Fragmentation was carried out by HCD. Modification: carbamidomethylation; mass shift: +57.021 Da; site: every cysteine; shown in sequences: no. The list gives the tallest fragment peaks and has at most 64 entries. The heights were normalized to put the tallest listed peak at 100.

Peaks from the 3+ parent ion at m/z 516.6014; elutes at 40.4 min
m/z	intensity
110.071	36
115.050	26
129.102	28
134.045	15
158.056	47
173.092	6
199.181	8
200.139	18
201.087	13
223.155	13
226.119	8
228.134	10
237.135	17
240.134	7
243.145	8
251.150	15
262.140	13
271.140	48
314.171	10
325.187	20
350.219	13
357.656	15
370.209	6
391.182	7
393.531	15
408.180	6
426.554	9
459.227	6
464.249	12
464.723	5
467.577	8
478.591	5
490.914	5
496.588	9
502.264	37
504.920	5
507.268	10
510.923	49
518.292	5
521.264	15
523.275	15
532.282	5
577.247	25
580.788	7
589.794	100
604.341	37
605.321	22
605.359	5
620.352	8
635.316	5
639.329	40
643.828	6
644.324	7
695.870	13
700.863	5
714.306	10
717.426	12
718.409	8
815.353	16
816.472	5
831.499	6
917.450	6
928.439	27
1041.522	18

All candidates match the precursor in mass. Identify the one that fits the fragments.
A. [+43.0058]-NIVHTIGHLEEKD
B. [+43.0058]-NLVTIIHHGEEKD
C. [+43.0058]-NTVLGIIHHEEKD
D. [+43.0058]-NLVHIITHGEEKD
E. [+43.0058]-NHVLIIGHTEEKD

Choice D, [+43.0058]-NLVHIITHGEEKD.

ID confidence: confident, 99%
Peak identities:
589.794: y10++
510.923: p-NH3+++
271.140: b2
158.056: b1
639.329: y11++
110.071: immonium H
928.439: y8
577.247: y5
1041.522: y9
237.135: internal VH
815.353: y7
393.531: y10+++
357.656: y6++
251.150: internal HI
134.045: y1
521.264: y9++
223.155: internal HI-CO
262.140: y2
350.219: internal LVH
695.870: y12++
464.249: y12+++
714.306: y6
507.268: b4
426.554: y11+++
243.145: a2
620.352: b5
644.324: b11++ isotope
580.788: y10-H2O++
391.182: y3
643.828: b11++
408.180: y7++
370.209: b3
464.723: y8++
635.316: b11-NH3++
816.472: b7-H2O